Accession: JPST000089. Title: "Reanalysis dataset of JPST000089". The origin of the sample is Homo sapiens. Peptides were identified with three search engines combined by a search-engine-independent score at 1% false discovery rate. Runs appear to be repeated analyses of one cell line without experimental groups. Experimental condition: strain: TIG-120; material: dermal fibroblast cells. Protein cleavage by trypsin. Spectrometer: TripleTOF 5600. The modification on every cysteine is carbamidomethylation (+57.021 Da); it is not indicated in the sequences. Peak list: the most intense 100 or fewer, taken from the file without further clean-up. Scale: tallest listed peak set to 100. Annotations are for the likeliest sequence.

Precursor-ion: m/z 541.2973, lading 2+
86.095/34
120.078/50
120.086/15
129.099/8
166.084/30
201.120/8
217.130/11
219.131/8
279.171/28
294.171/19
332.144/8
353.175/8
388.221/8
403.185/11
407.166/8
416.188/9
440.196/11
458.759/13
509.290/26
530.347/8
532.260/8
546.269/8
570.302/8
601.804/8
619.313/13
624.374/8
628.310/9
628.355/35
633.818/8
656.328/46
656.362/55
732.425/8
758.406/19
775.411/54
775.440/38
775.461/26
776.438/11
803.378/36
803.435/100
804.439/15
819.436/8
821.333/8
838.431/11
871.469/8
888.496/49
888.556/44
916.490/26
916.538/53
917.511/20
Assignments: 166.084: y1, 279.171: y2, 201.120: b2, 803.435: b8, 775.440: a8, 86.095: imm. L/I, 120.078: imm. F, 776.438: a8 13C, 804.439: b8 13C
Call: SLLGIFDGIF
Chance of being right: 90%
Molecular formula: C53H80N10O14; Mass error: -5.1 ppm; Explained intensity: 30%; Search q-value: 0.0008; Taxon: Homo sapiens; Measured neutral mass: 1080.580 Da